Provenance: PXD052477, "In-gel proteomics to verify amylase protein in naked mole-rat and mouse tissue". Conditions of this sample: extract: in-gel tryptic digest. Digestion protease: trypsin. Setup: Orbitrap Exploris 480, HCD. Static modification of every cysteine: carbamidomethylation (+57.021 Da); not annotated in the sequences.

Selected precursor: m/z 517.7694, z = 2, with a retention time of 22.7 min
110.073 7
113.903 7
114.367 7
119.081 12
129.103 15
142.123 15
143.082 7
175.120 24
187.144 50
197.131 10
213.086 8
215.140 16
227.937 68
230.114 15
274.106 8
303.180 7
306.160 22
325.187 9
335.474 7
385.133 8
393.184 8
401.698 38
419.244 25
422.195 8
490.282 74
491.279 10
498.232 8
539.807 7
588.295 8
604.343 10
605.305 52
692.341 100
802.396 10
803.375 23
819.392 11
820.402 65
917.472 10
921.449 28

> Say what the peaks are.
175.120 is y1; 306.160 is y2; 419.244 is y3; 490.282 is y4; 605.305 is y5; 692.341 is y6; 820.402 is y7; 921.449 is y8; 215.140 is b2; 802.396 is y7-H2O; 803.375 is y7-NH3; 401.698 is y7-H2O^2; 197.131 is b2-H2O; 325.187 is b3-H2O; 187.144 is a2; 230.114 is int TQ; 274.106 is int SN(deam)A

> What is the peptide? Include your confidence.
* LTQSN(deam)AIMR (confidence 99%)

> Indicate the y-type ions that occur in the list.
y1, y2, y3, y4, y5, y6, y7 and y8.

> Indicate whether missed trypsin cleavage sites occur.
No, none.

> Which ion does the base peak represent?
The peak at m/z 692.341 is assigned to y6, which represents the last 6 residues (SNAIMR), charge 1+.